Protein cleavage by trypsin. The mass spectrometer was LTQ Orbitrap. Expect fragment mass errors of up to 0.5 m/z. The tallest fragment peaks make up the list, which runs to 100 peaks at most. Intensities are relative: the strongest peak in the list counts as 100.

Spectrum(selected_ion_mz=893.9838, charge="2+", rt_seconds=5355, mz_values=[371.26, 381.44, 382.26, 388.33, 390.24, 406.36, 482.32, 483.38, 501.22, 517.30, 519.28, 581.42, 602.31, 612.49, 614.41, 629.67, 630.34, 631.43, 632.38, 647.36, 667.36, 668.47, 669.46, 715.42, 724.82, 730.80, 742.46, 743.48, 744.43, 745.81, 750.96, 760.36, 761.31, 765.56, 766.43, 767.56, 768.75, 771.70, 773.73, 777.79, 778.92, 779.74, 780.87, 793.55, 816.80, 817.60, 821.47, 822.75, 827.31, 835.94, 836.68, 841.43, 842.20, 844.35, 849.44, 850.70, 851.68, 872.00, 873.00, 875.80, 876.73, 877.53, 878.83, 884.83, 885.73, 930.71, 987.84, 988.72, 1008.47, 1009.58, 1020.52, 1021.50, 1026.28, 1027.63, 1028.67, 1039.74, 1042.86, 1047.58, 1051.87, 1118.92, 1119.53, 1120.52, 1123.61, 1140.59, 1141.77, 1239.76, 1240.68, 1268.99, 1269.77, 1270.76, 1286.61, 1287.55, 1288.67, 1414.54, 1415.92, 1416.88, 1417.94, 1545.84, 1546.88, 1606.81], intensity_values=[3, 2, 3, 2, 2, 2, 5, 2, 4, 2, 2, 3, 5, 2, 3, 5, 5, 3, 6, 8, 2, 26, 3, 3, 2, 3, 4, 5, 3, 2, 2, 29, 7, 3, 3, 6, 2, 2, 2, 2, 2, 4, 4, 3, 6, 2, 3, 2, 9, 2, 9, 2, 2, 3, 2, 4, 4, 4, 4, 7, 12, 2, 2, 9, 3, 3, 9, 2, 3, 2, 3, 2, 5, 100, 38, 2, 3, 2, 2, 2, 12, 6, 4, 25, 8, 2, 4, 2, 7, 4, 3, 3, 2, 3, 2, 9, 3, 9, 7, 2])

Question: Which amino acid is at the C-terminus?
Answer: Arginine, R.

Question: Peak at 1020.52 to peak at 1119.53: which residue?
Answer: gap=99.01; residue=valine (V); residue mass=99.07

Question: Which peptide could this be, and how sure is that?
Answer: LQEFELPYVSVTSLR(+6.02)
How sure: almost certain, 99%

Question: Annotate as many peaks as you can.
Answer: 371.26 b3+, 381.44 y3+, 482.32 y4+, 483.38 y4+ iso1, 501.22 b4-NH3+, 581.42 y5+, 630.34 b5-NH3+, 647.36 b5+, 668.47 y6+, 669.46 y6+ iso1, 742.46 b6-H2O+, 743.48 b6-NH3+, 744.43 b6-NH3+ iso1, 760.36 b6+, 761.31 b6+ iso1, 767.56 y7+, 768.75 y7+ iso1, 884.83 prec-H2O++, 1020.52 b8+, 1021.50 b8+ iso1, 1027.63 y9+, 1028.67 y9+ iso1, 1119.53 b9+, 1120.52 b9+ iso1, 1140.59 y10+, 1141.77 y10+ iso1, 1269.77 y11+, 1270.76 y11+ iso1, 1416.88 y12+, 1417.94 y12+ iso1, 1545.84 y13+, 1546.88 y13+ iso1, 1606.81 b14+

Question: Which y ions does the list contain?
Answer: y3, y4, y5, y6, y7, y9, y10, y11, y12 and y13.

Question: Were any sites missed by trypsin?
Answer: Count: 0.

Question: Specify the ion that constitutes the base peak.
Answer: What appears at m/z 1027.63 is y9+, namely the last 9 residues (PYVSVTSLR), charge 1+.

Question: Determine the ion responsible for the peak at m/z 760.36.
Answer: Ion b6+ is the peak at m/z 760.36: the first 6 residues (LQEFEL), charge 1+.